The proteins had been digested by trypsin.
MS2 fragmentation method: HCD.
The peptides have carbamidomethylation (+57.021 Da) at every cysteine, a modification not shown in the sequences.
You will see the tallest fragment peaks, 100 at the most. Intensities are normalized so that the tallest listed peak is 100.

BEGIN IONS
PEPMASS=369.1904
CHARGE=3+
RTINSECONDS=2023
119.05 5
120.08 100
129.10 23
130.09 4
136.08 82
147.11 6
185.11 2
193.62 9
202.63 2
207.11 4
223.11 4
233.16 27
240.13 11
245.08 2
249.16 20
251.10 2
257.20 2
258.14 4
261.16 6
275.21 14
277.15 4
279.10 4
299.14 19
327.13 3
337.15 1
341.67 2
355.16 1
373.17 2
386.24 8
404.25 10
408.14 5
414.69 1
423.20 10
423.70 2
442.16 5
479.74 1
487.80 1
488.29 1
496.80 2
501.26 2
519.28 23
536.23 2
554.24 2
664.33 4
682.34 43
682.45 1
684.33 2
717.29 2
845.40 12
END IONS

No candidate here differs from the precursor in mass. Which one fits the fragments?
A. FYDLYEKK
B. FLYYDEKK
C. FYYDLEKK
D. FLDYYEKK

Best fit: B
Matched fragment ions of the b and y series: 5 for A, 10 for B, 5 for C and 8 for D.

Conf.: 99%
Fragment annotation: 120.08 imm. F, 136.08 imm. Y, 682.34 y5+, 233.16 a2+, 519.28 y4+, 129.10 y1-H2O+, 249.16 internal-LY-CO, 299.14 internal-YY-CO, 275.21 y2+, 845.40 y6+, 240.13 internal-EK-H2O, 423.20 y6++, 404.25 y3+, 193.62 y3-H2O++, 386.24 y3-H2O+, 147.11 y1+, 261.16 b2+, 442.16 internal-YYD, 408.14 internal-YDE, 258.14 internal-EK, 279.10 internal-YD, 277.15 internal-LY, 130.09 y1-NH3+, 664.33 y5-H2O+, 327.13 internal-YY, 373.17 internal-DEK, 341.67 y5++, 257.20 y2-H2O+, 245.08 internal-DE, 202.63 y3++, 251.10 internal-YD-CO, 355.16 internal-DEK-H2O, 414.69 y6-NH3++